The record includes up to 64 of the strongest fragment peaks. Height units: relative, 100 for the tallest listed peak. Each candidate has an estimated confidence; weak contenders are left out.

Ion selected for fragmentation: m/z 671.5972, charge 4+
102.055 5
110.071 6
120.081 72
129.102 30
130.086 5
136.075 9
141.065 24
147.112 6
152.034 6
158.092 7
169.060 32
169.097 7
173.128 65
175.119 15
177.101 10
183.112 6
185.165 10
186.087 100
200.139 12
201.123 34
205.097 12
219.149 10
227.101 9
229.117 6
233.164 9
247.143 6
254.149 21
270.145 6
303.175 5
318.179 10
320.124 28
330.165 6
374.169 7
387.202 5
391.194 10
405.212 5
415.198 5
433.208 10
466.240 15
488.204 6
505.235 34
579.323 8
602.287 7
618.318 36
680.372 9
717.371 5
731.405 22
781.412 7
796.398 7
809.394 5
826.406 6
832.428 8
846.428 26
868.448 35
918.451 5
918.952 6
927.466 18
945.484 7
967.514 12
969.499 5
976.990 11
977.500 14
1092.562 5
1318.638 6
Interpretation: ANIDGFLVGGASLKPEFVDIINSRE and a sodium ion in place of a proton (+21.982 Da), position not fixed by the fragments
Certainty: uncertain, 40%
Ions assigned:
| m/z | ion |
|---|---|
| 391.194 | y3 |
| 505.235 | y4 |
| 618.318 | y5 |
| 731.405 | y6 |
| 846.428 | y7 |
| 945.484 | y8 |
| 1092.562 | y9 |
| 927.466 | y17++ |
| 186.087 | b2 |
| 796.398 | b16++ |
| 976.990 | b19++ |
| 374.169 | y3-NH3 |
| 488.204 | y4-NH3 |
| 415.198 | y7-NH3++ |
| 826.406 | y14-NH3++ |
| 918.451 | y17-H2O++ |
| 918.952 | y17-NH3++ |
| 169.060 | b2-NH3 |
| 158.092 | a2 |
| 173.128 | int. SL-CO |
| 177.101 | int. GF-CO |
| 183.112 | int. SL-H2O |
| 201.123 | int. SL |
| 205.097 | int. GF |
| 219.149 | int. FV-CO |
| 229.117 | int. ID |
| 247.143 | int. FV |
| 318.179 | int. GFL |
| 320.124 | int. DGF |
| 433.208 | int. IDGF |
| 102.055 | immonium E |
| 120.081 | immonium F |
| 977.500 | b19++ iso1 |

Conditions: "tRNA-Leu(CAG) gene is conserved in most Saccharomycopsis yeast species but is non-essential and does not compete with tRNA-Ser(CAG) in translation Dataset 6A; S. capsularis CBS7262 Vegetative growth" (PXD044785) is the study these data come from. Organism(s): Saccharomycopsis capsularis. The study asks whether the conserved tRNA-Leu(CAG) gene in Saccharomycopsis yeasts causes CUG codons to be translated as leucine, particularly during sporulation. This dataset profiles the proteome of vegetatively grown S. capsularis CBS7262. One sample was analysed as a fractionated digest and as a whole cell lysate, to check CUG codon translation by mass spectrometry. Peptides were produced with trypsin as the protease. Fragmentation was carried out by HCD, with Q Exactive as the instrument.